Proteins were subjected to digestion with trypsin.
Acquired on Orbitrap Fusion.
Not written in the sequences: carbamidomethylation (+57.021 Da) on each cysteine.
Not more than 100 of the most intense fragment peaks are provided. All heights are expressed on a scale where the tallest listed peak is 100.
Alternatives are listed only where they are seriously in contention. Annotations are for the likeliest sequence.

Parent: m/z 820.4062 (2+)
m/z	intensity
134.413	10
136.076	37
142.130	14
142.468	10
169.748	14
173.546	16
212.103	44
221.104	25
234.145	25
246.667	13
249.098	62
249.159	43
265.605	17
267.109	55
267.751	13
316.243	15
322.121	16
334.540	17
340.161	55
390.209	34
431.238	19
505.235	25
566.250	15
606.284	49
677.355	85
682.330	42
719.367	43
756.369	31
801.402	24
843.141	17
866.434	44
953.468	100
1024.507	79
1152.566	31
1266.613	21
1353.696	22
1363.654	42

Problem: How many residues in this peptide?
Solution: 14 residues in total.

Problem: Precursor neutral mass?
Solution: The m/z less the proton mass (1.00728), all multiplied by 2, is 1638.798 Da.

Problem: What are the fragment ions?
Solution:
  390.21 y3 +NTR
  505.24 y4 +D
  606.28 y5 +T
  719.37 y6 +I
  866.43 y7 +F
  953.47 y8 +S
  1024.51 y9 +A
  1152.57 y10 +Q
  1266.61 y11 +N
  1363.65 y12 +P
  682.33 y12++
  756.37 b7-H2O
  249.16 a2
  212.10 int(PN)
  340.16 int(PNQ)
  136.08 imm Y

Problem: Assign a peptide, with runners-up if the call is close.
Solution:
1. LYPNQASFITDNTR (confident)